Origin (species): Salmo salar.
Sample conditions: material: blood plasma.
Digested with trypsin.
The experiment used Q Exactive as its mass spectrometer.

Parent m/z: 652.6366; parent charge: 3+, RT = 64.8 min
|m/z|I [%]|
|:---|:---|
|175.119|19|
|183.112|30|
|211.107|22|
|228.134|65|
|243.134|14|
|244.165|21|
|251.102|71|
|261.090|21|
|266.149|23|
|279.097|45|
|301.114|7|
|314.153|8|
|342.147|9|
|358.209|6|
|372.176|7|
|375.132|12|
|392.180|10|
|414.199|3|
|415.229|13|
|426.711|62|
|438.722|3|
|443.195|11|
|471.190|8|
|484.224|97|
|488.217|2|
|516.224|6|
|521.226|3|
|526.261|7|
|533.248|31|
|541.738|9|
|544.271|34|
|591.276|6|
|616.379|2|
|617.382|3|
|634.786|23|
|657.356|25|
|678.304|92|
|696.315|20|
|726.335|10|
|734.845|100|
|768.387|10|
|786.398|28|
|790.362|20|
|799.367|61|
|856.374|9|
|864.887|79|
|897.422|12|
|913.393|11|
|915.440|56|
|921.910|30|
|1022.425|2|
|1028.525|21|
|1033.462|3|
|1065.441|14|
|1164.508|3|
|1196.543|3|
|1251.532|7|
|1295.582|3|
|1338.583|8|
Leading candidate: LNMELSSVDDRYPTC(cam)R
Estimated confidence: 0.99
Modified residues: carbamidomethylation on C15
Formula: C80H130N24O29S2
Calculated monoisotopic mass: 1954.8877 Da
Intensity explained: 65%
Backbone bonds with an ion: 13 of 15
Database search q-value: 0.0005
From protein: NAD(P)(+)--arginine ADP-ribosyltransferase (LOC106602776, A0A1S3RFN6)
Residues: 32-47
Measured neutral mass: 1954.888 Da
Order not fixed by the main ion series: P13-C15
Identified fragments: y1 = 175.12 | b2-NH3 = 211.11 | b2 = 228.13 | int EL = 243.13 | int ME = 261.09 | b3-NH3 = 342.15 | int NME = 375.13 | y6 2+ = 426.71 | b4-NH3 = 471.19 | y7 2+ = 484.22 | b4 = 488.22 | y4-NH3 = 516.22 | y4 = 533.25 | y8 2+ = 541.74 | y9 2+ = 591.28 | y10 2+ = 634.79 | y11 2+ = 678.30 | y5 = 696.32 | y12-NH3 2+ = 726.34 | y12 2+ = 734.85 | y13-H2O 2+ = 790.36 | y13 2+ = 799.37 | y14-NH3 2+ = 856.37 | y14 2+ = 864.89 | y15-NH3 2+ = 913.39 | y15 2+ = 921.91 | y8-NH3 = 1065.44 | y9-NH3 = 1164.51 | y10-NH3 = 1251.53 | y11-NH3 = 1338.58
Probable second peptide in the scan: DYIEELQGNPK/2 at m/z 653.32, with y2 = 244.17 | b2 = 279.10 | y3 = 358.21 | b3 = 392.18 | y4 = 415.23 | b4 = 521.23